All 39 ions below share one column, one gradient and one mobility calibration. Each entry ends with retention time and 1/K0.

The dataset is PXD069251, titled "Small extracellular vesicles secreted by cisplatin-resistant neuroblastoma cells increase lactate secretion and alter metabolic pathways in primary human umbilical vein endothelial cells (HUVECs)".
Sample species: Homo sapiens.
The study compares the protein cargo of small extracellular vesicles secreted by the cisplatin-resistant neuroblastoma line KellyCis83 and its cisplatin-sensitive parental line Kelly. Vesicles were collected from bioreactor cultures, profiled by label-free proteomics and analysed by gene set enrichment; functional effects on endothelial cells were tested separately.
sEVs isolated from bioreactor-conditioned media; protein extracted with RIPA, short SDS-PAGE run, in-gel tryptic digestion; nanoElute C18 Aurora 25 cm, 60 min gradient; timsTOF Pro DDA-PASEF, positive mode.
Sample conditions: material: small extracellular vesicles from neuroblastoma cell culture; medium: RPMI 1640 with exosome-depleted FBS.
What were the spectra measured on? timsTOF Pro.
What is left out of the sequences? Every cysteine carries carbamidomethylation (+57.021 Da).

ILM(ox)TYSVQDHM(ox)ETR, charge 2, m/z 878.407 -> 1/K0 1.092, RT 16.9 min
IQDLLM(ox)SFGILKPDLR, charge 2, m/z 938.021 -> 1/K0 1.166, RT 49.6 min
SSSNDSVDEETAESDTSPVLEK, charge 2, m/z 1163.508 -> 1/K0 1.180, RT 23.9 min
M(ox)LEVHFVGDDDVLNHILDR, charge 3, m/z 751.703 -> 1/K0 0.974, RT 45.0 min
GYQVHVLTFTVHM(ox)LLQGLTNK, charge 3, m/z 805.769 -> 1/K0 1.044, RT 50.0 min
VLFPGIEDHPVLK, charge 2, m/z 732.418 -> 1/K0 1.034, RT 35.9 min
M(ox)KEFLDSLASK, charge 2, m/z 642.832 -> 1/K0 0.939, RT 23.5 min
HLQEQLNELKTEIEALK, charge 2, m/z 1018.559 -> 1/K0 1.283, RT 40.9 min
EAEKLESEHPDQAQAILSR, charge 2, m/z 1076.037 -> 1/K0 1.157, RT 20.5 min
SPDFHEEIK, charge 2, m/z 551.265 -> 1/K0 0.866, RT 15.5 min
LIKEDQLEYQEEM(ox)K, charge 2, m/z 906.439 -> 1/K0 1.091, RT 19.2 min
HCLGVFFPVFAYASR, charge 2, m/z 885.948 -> 1/K0 1.095, RT 49.4 min
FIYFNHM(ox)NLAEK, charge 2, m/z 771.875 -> 1/K0 1.049, RT 25.8 min
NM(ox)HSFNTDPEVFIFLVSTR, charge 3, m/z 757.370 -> 1/K0 0.908, RT 51.0 min
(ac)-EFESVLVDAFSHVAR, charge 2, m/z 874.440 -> 1/K0 1.165, RT 55.8 min
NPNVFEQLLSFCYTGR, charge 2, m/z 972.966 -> 1/K0 1.126, RT 56.4 min
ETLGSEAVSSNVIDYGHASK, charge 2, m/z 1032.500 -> 1/K0 1.197, RT 27.0 min
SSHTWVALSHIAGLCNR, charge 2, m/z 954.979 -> 1/K0 1.198, RT 31.2 min
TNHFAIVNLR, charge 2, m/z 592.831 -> 1/K0 0.899, RT 25.2 min
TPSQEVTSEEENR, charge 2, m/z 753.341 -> 1/K0 0.978, RT 12.0 min
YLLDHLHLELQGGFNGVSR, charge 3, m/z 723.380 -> 1/K0 0.903, RT 42.2 min
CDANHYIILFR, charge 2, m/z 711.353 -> 1/K0 1.006, RT 34.6 min
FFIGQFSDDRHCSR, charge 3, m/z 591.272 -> 1/K0 0.845, RT 24.6 min
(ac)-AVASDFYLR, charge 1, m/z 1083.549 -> 1/K0 1.256, RT 42.7 min
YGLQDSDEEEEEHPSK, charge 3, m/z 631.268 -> 1/K0 0.854, RT 14.4 min
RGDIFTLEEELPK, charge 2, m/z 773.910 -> 1/K0 1.070, RT 38.2 min
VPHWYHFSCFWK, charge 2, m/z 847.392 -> 1/K0 1.095, RT 34.9 min
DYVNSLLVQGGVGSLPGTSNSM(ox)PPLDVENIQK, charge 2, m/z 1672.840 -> 1/K0 1.401, RT 49.4 min
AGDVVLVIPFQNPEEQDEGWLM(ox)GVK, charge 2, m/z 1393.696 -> 1/K0 1.344, RT 54.6 min
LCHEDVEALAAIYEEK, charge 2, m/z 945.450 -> 1/K0 1.137, RT 35.5 min
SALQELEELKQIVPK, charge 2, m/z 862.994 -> 1/K0 1.166, RT 44.6 min
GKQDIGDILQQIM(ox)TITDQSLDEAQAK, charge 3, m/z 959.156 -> 1/K0 0.994, RT 57.4 min
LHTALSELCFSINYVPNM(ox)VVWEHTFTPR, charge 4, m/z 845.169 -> 1/K0 1.047, RT 50.6 min
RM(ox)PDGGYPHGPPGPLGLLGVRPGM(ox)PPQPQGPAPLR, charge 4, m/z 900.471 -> 1/K0 1.105, RT 36.7 min
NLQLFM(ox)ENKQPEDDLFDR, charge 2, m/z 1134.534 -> 1/K0 1.205, RT 38.3 min
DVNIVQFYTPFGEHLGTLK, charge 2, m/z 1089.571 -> 1/K0 1.201, RT 50.1 min
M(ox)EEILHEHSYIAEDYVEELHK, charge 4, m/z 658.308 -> 1/K0 0.899, RT 31.1 min
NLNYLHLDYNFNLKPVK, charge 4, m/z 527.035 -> 1/K0 0.827, RT 39.3 min
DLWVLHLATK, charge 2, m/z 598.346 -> 1/K0 0.914, RT 44.0 min